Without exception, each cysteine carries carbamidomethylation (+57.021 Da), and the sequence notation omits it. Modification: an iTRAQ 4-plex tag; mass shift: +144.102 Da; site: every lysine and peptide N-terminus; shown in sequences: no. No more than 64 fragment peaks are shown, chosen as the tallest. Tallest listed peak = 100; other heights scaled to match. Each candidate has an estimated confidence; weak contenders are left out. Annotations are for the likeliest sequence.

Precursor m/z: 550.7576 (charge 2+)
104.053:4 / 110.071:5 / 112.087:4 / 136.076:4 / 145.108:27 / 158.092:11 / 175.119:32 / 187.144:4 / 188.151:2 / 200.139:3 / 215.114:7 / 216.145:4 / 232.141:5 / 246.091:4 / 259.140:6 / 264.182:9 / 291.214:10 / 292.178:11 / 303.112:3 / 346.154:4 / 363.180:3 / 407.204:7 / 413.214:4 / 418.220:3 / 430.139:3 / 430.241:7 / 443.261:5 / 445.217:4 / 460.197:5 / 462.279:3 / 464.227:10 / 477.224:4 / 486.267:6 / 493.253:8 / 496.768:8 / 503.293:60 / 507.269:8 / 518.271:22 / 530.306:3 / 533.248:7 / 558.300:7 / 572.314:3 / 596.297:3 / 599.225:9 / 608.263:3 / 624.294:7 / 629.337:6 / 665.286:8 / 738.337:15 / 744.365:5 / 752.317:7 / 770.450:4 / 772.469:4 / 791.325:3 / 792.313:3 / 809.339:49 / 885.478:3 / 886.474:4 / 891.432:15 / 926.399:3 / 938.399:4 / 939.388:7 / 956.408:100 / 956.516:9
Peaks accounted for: 175.119 (y1 +R) | 232.141 (y2 +G) | 363.180 (y3 +M) | 477.224 (y4 +N) | 608.263 (y5 +M) | 665.286 (y6 +G) | 752.317 (y7 +S) | 809.339 (y8 +G) | 292.178 (b1 +F) | 493.253 (b4 +GSG) | 624.294 (b5 +M) | 738.337 (b6 +N) | 926.399 (b8 +MG) | 158.092 (y1-NH3) | 215.114 (y2-NH3) | 346.154 (y3-NH3) | 460.197 (y4-NH3) | 791.325 (y8-H2O) | 792.313 (y8-NH3) | 418.220 (b3-H2O) | 264.182 (a1) | 596.297 (a5) | 303.112 (internal GMN) | 104.053 (immonium M) | 112.087 (immonium R-NH3) | 145.108 (cleaved tag)
Proposed sequence: FGSGMNMGR 0.99
Modified residues: only the fixed ones | Formula: C42[13C]3H73N14[15N]O13S2 | Precursor mass error: -1.7 ppm | Share of listed intensity explained: 39% | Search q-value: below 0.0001 | Species: Mus musculus | Order taken from the database: none

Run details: Sampled organism(s): Mus musculus. Recorded for this sample: material: sperm; itraq mix: Cmtm4 knockout and wild type. Enzyme: trypsin. Run on Q Exactive.